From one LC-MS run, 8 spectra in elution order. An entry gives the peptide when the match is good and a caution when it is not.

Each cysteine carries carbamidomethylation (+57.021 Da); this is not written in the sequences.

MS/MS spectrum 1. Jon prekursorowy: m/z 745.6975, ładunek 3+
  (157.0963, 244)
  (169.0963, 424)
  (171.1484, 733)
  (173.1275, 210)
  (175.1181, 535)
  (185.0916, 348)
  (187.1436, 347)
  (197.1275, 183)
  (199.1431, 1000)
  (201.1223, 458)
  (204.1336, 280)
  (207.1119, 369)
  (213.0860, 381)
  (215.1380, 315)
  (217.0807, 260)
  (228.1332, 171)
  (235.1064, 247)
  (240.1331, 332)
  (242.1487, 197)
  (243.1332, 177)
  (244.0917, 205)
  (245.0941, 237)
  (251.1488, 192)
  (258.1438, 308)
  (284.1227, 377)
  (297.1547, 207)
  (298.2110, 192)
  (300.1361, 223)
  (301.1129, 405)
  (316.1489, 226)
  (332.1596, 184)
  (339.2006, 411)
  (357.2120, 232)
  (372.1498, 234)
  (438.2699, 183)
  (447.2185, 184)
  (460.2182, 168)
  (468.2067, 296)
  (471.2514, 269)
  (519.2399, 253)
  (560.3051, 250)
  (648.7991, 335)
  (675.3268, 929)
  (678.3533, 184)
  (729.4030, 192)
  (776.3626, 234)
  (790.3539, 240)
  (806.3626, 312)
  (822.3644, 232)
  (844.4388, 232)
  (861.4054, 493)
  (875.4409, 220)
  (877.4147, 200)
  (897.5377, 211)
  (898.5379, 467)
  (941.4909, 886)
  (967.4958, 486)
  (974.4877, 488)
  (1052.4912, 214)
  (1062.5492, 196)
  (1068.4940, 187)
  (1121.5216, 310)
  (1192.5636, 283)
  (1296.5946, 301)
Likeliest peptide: VVVSAPSPDAPM(ox)FVM(ox)GVNEEK
ID confidence: moderate
Runners-up: VVVSAP(ox)SPDAPMFVM(ox)GVNEEK - very low
These differ only in where the modification sits.
Peak identities (first sequence):
mz,ion
199.1431,b2
675.3268,y6
171.1484,a2
258.1438,y2-H2O
519.2399,y4
822.3644,y7
298.2110,b3
1068.4940,y9
438.2699,b5-H2O

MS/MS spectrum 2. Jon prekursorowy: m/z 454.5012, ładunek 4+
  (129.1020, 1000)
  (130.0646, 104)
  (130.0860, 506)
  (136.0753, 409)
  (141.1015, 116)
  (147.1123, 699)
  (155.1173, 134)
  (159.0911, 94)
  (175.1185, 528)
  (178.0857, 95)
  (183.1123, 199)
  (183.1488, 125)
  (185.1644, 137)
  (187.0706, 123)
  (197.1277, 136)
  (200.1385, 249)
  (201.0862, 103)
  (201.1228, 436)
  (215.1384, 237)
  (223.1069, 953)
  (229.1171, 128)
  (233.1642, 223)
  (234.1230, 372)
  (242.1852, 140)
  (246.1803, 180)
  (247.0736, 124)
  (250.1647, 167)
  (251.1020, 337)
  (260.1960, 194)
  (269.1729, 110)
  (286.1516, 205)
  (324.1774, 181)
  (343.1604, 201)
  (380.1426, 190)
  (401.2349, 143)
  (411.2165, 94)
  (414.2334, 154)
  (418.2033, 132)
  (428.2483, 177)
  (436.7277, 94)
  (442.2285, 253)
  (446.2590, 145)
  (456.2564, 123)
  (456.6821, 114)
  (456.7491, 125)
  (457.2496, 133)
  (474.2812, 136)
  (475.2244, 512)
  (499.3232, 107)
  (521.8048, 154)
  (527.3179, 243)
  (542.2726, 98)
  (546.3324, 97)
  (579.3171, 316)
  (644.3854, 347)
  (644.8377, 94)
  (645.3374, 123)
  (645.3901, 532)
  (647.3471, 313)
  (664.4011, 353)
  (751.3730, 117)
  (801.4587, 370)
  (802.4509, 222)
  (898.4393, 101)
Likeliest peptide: LKGEVMDLQHGSLFLK
ID confidence: very high
Mods: none | Monoisotopic mass: 1813.9760 Da | Mass error: -0.2 ppm | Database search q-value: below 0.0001 | Stretches of unproven order: L1-K2, G3-E4, L8-Q9, G11-F14
Peak identities:
mz,ion
129.1020,y1-H2O
147.1123,y1
130.0860,y1-NH3
801.4587,y7
664.4011,y6
579.3171,y10++
527.3179,b5
260.1960,y2
428.2483,b4
521.8048,y9++
414.2334,int(KGEV)
401.2349,y7++
242.1852,b2
457.2496,y8-NH3++ 13C
456.7491,y8-NH3++
645.3374,y11++ 13C
456.2564,y8-H2O++
141.1015,b3-H2O++
499.3232,a5
644.8377,y11++

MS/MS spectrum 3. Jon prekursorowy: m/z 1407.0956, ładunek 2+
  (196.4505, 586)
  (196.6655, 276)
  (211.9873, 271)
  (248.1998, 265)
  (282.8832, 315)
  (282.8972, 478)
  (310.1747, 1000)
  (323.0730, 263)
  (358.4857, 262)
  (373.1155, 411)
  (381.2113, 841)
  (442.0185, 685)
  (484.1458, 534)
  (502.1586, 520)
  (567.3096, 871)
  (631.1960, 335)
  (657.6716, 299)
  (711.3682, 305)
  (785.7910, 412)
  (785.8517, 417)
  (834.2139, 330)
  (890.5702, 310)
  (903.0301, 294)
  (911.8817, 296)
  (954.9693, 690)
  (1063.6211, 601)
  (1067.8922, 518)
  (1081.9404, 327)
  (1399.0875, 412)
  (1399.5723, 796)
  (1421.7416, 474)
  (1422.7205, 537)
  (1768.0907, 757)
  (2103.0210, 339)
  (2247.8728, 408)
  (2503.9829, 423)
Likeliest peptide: (pyro)-QCTEECDEELDNEDRNLLSVAYK
ID confidence: high
Mods: cyclisation to pyroglutamate on the N-terminus | Monoisotopic mass: 2812.1804 Da | Mass error: -1.3 ppm | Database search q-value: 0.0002 | Stretches of unproven order: Q1-T3, C6-D11, N12-D14, R15-L18, S19-V20, Y22-K23
Peak identities:
mz,ion
310.1747,y2
567.3096,y5
381.2113,y3
1063.6211,y9
484.1458,b4-H2O
502.1586,b4
1421.7416,y12
2503.9829,b21
373.1155,b3
631.1960,b5
711.3682,y12++

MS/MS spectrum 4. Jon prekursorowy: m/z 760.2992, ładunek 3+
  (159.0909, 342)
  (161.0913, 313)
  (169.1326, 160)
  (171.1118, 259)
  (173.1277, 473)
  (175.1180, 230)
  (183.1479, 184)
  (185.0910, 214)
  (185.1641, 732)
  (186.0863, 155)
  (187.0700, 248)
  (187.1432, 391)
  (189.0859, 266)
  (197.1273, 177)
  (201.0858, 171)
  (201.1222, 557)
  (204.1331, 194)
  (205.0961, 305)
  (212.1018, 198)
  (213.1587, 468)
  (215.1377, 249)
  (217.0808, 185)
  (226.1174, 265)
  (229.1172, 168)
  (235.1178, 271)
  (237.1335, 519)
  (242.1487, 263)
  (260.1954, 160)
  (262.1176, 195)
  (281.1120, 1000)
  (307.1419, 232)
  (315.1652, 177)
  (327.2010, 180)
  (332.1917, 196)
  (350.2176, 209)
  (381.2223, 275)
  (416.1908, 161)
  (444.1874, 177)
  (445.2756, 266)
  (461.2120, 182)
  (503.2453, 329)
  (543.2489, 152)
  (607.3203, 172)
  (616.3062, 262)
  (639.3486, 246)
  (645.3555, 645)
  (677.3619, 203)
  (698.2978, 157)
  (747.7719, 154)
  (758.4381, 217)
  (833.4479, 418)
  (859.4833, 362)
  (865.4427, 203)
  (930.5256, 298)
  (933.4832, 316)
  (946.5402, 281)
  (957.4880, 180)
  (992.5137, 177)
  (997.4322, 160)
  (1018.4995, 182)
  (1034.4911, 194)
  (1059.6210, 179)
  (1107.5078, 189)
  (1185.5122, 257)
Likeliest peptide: EEAKEESEESDDDMGFGLFD
ID confidence: low
Peak identities:
mz,ion
281.1120,y2
698.2978,b6-H2O

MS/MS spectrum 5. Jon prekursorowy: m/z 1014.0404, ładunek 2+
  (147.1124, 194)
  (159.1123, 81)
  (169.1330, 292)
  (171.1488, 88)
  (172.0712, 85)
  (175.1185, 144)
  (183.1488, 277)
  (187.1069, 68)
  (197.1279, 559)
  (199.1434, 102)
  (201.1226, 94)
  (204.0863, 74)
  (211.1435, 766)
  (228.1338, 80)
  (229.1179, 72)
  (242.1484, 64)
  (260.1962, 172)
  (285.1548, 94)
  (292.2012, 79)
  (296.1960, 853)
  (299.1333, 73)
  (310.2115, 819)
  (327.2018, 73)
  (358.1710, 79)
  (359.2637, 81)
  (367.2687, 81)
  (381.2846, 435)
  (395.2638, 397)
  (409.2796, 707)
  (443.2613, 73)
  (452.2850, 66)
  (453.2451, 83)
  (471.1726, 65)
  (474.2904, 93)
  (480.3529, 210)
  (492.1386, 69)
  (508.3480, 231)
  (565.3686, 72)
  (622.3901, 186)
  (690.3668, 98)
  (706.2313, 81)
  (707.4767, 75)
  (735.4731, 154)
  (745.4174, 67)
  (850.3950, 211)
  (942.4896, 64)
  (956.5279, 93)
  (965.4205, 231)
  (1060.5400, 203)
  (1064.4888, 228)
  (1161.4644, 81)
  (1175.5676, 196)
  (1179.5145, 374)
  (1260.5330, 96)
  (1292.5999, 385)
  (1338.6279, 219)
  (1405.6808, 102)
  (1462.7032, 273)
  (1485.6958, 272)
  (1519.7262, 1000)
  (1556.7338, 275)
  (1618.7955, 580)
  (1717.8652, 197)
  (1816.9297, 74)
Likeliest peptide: LPVVVGGLLDVDCSEDVIK
ID confidence: very high
Mods: only the fixed ones | Monoisotopic mass: 2026.0656 Da | Mass error: +0.3 ppm | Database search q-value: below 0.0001 | Stretches of unproven order: L1-P2, S14-E15
Peak identities:
mz,ion
1519.7262,y14
296.1960,int(PVV)
310.2115,b3
211.1435,b2
409.2796,b4
1618.7955,y15
197.1279,int(PV)
381.2846,a4
395.2638,int(PVVV)
1292.5999,y11
1179.5145,y10
169.1330,int(PV-CO)
183.1488,a2
1462.7032,y13
965.4205,y8
508.3480,b5
1064.4888,y9
850.3950,y7
480.3529,a5
1717.8652,y16
147.1124,y1
622.3901,b7
260.1962,y2
735.4731,b8
199.1434,int(VV)
1405.6808,y12
690.3668,y6
201.1226,int(LD-CO)
474.2904,y4
171.1488,int(VV-CO)
359.2637,y3
228.1338,int(GGL)
292.2012,b3-H2O
707.4767,a8
1816.9297,y17
327.2018,int(VGGL)
565.3686,b6
229.1179,int(LD)
492.1386,int(DCSE)
452.2850,int(PVVVG)

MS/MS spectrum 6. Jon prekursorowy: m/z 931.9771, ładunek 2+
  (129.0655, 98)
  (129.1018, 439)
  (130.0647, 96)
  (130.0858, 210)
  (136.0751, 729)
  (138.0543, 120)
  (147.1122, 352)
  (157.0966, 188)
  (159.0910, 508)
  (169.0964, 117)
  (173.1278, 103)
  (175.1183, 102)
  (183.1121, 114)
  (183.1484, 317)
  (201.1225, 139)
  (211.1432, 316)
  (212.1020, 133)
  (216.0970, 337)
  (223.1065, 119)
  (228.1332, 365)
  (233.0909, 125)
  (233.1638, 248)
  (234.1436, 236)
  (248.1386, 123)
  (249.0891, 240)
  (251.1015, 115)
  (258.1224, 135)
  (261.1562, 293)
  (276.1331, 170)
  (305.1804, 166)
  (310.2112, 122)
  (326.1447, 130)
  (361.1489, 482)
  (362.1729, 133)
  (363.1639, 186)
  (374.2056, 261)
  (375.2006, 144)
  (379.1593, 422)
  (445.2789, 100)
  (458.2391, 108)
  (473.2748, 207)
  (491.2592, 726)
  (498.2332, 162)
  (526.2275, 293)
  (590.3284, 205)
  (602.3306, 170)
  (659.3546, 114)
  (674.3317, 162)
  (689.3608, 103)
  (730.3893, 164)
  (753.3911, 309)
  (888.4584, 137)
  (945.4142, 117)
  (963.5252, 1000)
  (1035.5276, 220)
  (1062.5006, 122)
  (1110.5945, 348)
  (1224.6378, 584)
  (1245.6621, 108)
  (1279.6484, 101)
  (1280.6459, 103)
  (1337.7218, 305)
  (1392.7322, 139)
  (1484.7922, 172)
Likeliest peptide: YSQFINFPIYVWASK
ID confidence: very high
Mods: none | Monoisotopic mass: 1861.9403 Da | Mass error: -0.4 ppm | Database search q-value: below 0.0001 | Stretches of unproven order: Y1-S2, P8-I9
Peak identities:
mz,ion
963.5252,y8
136.0751,Y immonium
491.2592,y4
1224.6378,y10
159.0910,W immonium
361.1489,b3-H2O
129.1018,y1-H2O
379.1593,b3
228.1332,int(IN)
147.1122,y1
1110.5945,y9
216.0970,int(SQ)
183.1484,int(PI-CO)
211.1432,int(PI)
753.3911,y6
1337.7218,y11
526.2275,b4
261.1562,int(FI)
374.2056,int(PIY)
233.1638,int(FI-CO)
234.1436,y2
130.0858,y1-NH3
473.2748,int(PIYV)
590.3284,y5
363.1639,int(SQF)
1484.7922,y12
276.1331,int(QF)
305.1804,y3
730.3893,int(PIYVWA)
498.2332,a4
375.2006,int(FIN)
258.1224,int(WA)
233.0909,b2-H2O
248.1386,int(QF-CO)
223.1065,a2
251.1015,b2
659.3546,int(PIYVW)

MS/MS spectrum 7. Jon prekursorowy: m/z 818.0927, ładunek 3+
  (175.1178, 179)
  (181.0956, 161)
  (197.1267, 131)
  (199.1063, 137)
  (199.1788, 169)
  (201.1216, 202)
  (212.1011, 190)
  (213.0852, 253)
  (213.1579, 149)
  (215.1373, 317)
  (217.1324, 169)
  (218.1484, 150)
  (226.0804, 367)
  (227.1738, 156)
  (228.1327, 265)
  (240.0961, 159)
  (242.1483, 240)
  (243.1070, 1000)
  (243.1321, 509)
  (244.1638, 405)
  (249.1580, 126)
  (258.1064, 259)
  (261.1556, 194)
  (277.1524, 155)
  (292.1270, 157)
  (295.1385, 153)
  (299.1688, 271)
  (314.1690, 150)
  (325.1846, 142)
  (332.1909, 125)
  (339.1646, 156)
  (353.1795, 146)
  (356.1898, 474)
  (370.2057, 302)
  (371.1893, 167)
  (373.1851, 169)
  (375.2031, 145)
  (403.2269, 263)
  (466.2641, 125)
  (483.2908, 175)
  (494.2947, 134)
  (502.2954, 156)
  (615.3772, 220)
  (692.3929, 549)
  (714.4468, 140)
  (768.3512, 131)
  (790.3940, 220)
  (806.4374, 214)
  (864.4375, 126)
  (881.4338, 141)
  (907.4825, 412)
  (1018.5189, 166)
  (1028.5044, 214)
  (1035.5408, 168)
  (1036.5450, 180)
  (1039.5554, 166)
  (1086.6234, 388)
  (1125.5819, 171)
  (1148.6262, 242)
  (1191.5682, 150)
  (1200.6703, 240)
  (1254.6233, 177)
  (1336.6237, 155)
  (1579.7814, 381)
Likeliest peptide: LEAYQYLFYLLQTNPTYLAK
ID confidence: high
Mods: none | Monoisotopic mass: 2451.2726 Da | Mass error: -6.7 ppm | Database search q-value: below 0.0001 | Stretches of unproven order: L1-E2, Y4-Y6, P15-T16, Y17-L18, A19-K20
Peak identities:
mz,ion
692.3929,y6
243.1321,b2
907.4825,y8
215.1373,a2
1148.6262,y10
806.4374,y7
1028.5044,b8
201.1216,y2-NH3
1036.5450,y9 13C
1035.5408,y9
1018.5189,y9-NH3
218.1484,y2
1191.5682,b9
314.1690,b3
881.4338,b7
494.2947,y4
768.3512,b6
Another precursor seems to contribute: INAALINPTMLVNPFQVLVAANK, charge 3, m/z 817.80; its peaks: b2 228.1327, y2 261.1556, b3 299.1688, y3 332.1909, b4 370.2057, y4 403.2269, b5 483.2908, y5 502.2954, y6 615.3772, y7 714.4468, b10 1039.5554, y10 1086.6234, y11 1200.6703

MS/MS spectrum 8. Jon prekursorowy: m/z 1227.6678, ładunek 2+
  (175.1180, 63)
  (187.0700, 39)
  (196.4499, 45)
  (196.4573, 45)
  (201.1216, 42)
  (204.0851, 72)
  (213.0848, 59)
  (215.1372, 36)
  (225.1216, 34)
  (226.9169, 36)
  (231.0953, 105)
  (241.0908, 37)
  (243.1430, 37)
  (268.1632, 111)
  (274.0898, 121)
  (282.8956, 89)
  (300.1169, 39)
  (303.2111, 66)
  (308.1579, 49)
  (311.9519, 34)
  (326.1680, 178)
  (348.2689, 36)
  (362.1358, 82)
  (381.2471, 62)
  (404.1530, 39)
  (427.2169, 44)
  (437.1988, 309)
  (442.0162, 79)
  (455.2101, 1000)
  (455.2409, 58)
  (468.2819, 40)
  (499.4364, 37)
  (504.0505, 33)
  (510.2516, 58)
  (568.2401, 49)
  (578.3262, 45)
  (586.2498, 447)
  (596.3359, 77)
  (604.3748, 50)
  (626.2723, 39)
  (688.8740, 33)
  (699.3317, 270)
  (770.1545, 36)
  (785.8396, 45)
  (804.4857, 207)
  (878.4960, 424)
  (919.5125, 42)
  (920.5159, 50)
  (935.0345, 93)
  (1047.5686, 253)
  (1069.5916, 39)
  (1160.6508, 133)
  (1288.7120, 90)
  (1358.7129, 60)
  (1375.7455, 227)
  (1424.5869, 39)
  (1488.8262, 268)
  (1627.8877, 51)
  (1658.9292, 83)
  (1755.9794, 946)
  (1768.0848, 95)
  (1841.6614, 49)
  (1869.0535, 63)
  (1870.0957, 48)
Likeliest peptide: (pyro)-QLTEMLPGILSQLGADSLTSLRK
ID confidence: very high
Mods: cyclisation to pyroglutamate on the N-terminus | Monoisotopic mass: 2453.3200 Da | Mass error: +0.4 ppm | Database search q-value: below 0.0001 | Stretches of unproven order: Q1-L2, G8-I9, G14-A15, S17-L18, T19-L21, R22-K23
Peak identities:
mz,ion
455.2101,b4
1755.9794,y17
586.2498,b5
878.4960,y17++
437.1988,b4-H2O
699.3317,b6
1488.8262,y14
1047.5686,y10
1375.7455,y13
804.4857,y7
326.1680,b3
1160.6508,y11
268.1632,int(LPG)
231.0953,int(TE)
935.0345,y18++
1288.7120,y12
1658.9292,y16
362.1358,int(TEM)
596.3359,int(PGILSQ)
303.2111,y2
1869.0535,y18
381.2471,int(LPGI)
1358.7129,y13-NH3
213.0848,int(TE-H2O)
604.3748,y5
568.2401,b5-H2O
308.1579,b3-H2O
427.2169,a4
919.5125,y8
201.1216,int(LS)
187.0700,int(AD)
215.1372,int(LT)
225.1216,b2

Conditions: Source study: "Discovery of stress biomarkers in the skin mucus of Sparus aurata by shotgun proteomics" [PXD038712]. Taxon: Sparus aurata. Recorded for this sample: material: skin mucus; treatment: hypoxia. Enzymatic digestion was performed using trypsin. Spectra were acquired on Q Exactive.